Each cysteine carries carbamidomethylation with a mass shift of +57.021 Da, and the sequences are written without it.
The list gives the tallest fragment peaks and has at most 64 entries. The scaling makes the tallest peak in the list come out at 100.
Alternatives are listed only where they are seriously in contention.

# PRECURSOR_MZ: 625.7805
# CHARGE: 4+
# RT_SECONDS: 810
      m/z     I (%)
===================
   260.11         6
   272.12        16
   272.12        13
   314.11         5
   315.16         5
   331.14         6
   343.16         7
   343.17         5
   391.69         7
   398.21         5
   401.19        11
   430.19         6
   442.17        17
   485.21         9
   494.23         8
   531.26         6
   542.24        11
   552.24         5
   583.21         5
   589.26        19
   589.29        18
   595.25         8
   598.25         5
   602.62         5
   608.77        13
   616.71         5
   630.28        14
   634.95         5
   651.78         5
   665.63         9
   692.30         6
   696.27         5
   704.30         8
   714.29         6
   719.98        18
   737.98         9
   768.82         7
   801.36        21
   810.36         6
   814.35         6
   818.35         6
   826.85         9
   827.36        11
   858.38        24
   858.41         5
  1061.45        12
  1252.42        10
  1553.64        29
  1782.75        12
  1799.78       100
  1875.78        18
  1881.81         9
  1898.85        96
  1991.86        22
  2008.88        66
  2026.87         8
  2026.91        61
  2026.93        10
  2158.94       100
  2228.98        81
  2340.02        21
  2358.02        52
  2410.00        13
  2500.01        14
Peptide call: AAEAMQVFVNHNSDQGPN[Deamidated]GHGYR
Probability correct: 0.99
Alternatives: -
PTMs: deamidation on N18
Calculated monoisotopic mass: 2499.0986 Da
Cleavages seen: 14 of 22
Source protein: Hyalurononglucosaminidase (Amuc_0052, B2ULA9)
Position in protein: 415-437
Neutral mass: 2499.093 Da
Order taken from the database: N10-H11, N12-Q15, G19-R23
Assigned peaks: y5+ = 589.29; y6+ = 704.30; y7+ = 801.36; y7++ = 401.19; y8+ = 858.38; y12++ = 651.78; y14+ = 1553.64; y15++ = 826.85; y16+ = 1799.78; y17+ = 1898.85; y18+ = 2026.91; y19+++ = 719.98; y20+ = 2228.98; y21+ = 2358.02; y22+++ = 810.36; b3+ = 272.12; b4+ = 343.16; y9-NH3++ = 485.21; y10-H2O++ = 542.24; y14-NH3++ = 768.82; y15-NH3++ = 818.35; y16-NH3+ = 1782.75; y17-NH3+ = 1881.81; y18-H2O+ = 2008.88; y21-H2O+ = 2340.02; a4+ = 315.16; int(MQ) = 260.11; int(AMQ) = 331.14; y15++ iso1 = 827.36

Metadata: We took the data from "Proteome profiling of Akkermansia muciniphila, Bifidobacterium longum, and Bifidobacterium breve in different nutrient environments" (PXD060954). Biological source: Akkermansia muciniphila ATCC BAA-835. Proteolysis: trypsin. Run on timsTOF Pro.